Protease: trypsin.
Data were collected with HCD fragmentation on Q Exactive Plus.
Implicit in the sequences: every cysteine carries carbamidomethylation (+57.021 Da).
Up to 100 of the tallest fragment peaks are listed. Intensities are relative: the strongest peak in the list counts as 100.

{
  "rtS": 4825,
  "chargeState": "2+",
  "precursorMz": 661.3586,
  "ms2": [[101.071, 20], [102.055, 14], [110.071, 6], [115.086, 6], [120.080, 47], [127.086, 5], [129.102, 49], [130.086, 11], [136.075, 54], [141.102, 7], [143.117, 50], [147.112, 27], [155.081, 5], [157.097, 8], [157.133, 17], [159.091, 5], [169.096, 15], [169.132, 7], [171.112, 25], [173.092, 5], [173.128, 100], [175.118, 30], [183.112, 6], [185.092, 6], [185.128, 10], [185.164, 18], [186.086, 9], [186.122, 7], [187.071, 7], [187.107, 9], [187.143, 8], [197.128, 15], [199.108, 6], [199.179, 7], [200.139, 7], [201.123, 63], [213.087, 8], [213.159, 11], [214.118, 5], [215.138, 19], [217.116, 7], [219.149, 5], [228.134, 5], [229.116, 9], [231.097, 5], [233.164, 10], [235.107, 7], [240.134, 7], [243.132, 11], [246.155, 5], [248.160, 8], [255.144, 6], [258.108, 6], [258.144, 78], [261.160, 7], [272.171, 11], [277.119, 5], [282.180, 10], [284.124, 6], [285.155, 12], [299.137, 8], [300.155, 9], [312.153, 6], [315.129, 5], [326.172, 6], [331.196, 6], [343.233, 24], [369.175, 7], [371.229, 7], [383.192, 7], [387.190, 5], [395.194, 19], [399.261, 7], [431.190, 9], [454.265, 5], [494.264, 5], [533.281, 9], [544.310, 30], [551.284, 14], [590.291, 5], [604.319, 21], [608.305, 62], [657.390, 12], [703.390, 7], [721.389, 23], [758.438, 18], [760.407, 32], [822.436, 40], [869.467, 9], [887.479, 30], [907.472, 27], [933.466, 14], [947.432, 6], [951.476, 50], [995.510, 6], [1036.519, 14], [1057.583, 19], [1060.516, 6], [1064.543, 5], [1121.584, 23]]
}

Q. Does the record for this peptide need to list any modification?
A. Yes. Modification entry: oxidation on M11.

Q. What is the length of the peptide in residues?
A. A total of 13 residues.

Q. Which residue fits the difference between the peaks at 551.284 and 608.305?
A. The gap is 57.021, which matches glycine (G), residue mass 57.021.

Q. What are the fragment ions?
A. 147.112 y1 +K, 248.160 y2 +T, 395.194 y3 +M[+15.9949], 494.264 y4 +V, 551.284 y5 +G, 608.305 y6 +G, 721.389 y7 +L, 822.436 y8 +T, 951.476 y9 +E, 1121.584 y11 +GI, 201.123 b2 +SL, 258.144 b3 +G, 371.229 b4 +I, 129.102 y1-18, 130.086 y1-17, 331.196 y3-64, 544.310 y6-64, 590.291 y6-18, 657.390 y7-64, 758.438 y8-64, 887.479 y9-64, 933.466 y9-18, 1057.583 y11-64, 183.112 b2-18, 240.134 b3-18, 173.128 a2, 343.233 a4, 214.118 int GGV, 228.134 int LGG, 300.155 int GIE, 102.055 E immonium

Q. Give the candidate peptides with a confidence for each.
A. SLGIETLGGVM[+15.9949]TK, probability 0.99

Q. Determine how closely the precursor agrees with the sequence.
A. By calculation the m/z is 661.3552, which means an error of +5.1 ppm.

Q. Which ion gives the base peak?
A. The annotation at m/z 173.128 is a2, which stands for the first 2 residues (SL), charge 1+, minus CO.

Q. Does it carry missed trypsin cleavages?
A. No missed sites.